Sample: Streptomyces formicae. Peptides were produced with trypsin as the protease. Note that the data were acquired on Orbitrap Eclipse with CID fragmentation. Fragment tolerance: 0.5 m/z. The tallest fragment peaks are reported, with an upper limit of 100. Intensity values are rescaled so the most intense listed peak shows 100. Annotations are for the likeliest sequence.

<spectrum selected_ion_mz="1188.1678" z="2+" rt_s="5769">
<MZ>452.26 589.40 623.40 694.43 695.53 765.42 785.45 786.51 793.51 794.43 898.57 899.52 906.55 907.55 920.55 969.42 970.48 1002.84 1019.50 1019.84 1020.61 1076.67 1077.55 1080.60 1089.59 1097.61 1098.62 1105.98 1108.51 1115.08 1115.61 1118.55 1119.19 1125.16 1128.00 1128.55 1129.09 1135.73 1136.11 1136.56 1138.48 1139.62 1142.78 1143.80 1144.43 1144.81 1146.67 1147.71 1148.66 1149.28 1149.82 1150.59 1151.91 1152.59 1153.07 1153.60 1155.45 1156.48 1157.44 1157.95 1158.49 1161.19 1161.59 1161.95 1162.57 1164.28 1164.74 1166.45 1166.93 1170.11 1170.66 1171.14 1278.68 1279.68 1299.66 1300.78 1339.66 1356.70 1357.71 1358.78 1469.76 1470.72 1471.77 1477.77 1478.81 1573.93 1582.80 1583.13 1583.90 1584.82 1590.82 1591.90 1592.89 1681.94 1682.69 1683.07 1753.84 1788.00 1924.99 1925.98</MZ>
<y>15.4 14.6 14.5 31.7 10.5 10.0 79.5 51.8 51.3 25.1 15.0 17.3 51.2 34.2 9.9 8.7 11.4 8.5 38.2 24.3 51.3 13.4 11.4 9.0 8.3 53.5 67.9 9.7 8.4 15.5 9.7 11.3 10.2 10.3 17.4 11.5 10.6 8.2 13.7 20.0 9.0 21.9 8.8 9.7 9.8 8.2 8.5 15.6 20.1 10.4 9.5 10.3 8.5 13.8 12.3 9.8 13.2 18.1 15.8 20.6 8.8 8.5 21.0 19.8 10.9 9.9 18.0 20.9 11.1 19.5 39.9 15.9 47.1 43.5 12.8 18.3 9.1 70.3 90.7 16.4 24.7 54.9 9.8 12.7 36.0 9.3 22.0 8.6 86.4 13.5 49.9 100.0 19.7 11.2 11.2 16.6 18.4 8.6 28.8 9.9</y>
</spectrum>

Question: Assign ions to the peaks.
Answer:
| m/z | ion |
|---|---|
| 452.26 | b1 |
| 589.40 | y5 |
| 623.40 | b3 |
| 694.43 | b4 |
| 695.53 | b4 13C |
| 765.42 | a5 |
| 785.45 | y7 |
| 786.51 | y7 13C |
| 793.51 | b5 |
| 794.43 | b5 13C |
| 898.57 | y8 |
| 906.55 | b6 |
| 907.55 | b6 13C |
| 969.42 | y9 |
| 1019.50 | b7 |
| 1076.67 | b8 |
| 1077.55 | b8 13C |
| 1080.60 | y10-NH3 |
| 1097.61 | y10 |
| 1135.73 | a9 |
| 1146.67 | b9-NH3 |
| 1278.68 | b10 |
| 1279.68 | b10 13C |
| 1299.66 | y12 |
| 1339.66 | y13-NH3 |
| 1356.70 | y13 |
| 1469.76 | y14 |
| 1477.77 | b12 |
| 1573.93 | b13-NH3 |
| 1582.80 | y15 |
| 1590.82 | b13 |
| 1681.94 | y16 |

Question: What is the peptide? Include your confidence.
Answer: [TMTpro]-FGNAVLLGSDQALPVAELTR 99%